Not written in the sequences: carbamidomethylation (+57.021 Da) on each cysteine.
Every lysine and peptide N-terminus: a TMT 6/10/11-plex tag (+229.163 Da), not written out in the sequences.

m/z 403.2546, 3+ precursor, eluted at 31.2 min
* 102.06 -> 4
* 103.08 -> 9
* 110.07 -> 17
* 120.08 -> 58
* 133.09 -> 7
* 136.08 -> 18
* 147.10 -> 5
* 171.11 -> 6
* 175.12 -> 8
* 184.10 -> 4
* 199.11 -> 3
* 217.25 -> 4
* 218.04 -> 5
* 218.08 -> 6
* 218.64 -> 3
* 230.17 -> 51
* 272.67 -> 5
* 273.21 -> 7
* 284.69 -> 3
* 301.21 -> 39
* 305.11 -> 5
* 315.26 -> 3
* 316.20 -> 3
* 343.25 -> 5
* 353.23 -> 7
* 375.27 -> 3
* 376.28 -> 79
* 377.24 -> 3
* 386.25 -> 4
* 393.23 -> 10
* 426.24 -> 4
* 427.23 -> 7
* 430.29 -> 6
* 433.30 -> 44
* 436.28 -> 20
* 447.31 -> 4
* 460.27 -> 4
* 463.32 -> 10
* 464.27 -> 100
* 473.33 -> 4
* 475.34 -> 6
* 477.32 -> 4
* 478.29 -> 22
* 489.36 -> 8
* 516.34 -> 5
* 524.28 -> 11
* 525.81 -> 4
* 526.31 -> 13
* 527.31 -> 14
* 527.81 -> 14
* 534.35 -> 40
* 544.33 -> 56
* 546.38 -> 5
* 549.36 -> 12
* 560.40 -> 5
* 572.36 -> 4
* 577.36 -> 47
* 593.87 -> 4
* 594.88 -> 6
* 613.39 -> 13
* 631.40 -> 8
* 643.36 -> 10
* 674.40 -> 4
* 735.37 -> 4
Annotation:
y1	376.28
y2	433.30
y3	534.35
y4	631.40
y4++	316.20
b1	301.21
b2	464.27
b3	577.36
b4	674.40
y3-H2O	516.34
y4-H2O	613.39
a1	273.21
a2	436.28
a3	549.36
int(PT-CO)	171.11
int(PT)	199.11
imm(Y)	136.08
tag ion	230.17
Proposed peptide: AYLPTGK
Estimated confidence: 0.99
Elemental formula: C51[13C]8H96N10[15N]2O14 | Calculated monoisotopic mass: 1206.7378 Da | Precursor mass error: +3.4 ppm | Bonds covered: 6 of 6 | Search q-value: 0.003 | Taxon: Rattus norvegicus | Order not fixed by the main ion series: none

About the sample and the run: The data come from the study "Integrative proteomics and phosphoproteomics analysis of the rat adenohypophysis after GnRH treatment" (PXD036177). The sample material stems from Rattus norvegicus. Conditions of this sample: material: adenohypophysis; multiplexed conditions: negative control and GnRH (gonadorelin) treated. Protease for the digest: trypsin. Fragmentation was carried out by HCD, with Q Exactive HF as the instrument.